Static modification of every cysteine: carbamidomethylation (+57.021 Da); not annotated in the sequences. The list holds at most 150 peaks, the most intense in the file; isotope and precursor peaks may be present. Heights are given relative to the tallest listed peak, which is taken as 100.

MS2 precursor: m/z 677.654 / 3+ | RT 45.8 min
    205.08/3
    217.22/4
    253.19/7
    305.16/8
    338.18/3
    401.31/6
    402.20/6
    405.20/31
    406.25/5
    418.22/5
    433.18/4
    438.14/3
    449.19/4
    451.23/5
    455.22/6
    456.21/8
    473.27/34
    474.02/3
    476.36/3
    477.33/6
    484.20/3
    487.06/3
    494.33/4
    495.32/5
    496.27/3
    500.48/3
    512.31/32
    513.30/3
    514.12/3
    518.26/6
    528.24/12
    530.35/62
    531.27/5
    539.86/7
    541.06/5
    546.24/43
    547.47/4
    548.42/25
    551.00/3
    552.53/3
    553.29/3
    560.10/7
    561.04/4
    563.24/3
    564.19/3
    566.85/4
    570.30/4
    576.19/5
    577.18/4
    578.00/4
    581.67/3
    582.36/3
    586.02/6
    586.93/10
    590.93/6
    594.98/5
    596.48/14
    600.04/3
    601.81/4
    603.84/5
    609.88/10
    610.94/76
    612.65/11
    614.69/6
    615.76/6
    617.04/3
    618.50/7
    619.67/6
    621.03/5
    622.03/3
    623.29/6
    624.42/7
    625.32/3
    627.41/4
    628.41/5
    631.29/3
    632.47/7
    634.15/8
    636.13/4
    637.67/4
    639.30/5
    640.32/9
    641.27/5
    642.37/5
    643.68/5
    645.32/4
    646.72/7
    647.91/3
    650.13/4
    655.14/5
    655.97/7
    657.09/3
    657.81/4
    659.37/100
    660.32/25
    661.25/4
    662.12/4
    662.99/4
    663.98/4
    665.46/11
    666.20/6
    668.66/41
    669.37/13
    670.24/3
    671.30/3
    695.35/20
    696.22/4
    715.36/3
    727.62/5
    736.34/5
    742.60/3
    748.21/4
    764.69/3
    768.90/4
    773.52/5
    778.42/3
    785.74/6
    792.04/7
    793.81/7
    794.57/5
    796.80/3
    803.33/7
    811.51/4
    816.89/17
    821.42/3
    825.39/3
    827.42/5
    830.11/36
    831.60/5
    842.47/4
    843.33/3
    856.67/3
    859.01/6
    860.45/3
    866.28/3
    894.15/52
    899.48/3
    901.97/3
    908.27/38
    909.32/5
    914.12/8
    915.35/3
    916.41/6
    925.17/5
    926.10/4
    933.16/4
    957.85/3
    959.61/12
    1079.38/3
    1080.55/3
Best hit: IMKGAGHPCYLDKPEEW, firm
Calculated mass: 2029.9390 Da
Explained intensity: 17%
Bond coverage: 7 of 16
From protein: Putative protein-lysine deacylase ABHD14B (ABHD14B, Q96IU4)
Position in protein: 182-198
Measured neutral mass: 2029.940 Da
Fragment annotation:
- y(1)+, 205.08
- y(6)+, 803.33
- y(7)+, 916.41
- y(10)++, 668.66
- y(14)++, 830.11
- y(15)++, 894.15
- y(15)+++, 596.48
- y(16)++, 959.61
- y(16)+++, 640.32
- b(7)+, 695.35
- b(16)+++, 609.88
- b(7)+ M+1, 696.22

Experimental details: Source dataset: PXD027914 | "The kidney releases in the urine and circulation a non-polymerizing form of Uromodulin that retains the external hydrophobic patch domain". The sample was sourced from Homo sapiens. The sample: method: Orbitrap Fusion Lumos, chymotrypsin digest, CID. Digestion: chymotrypsin. Method used for fragmentation: CID. Low-resolution MS/MS; allow 0.5 m/z on fragment masses.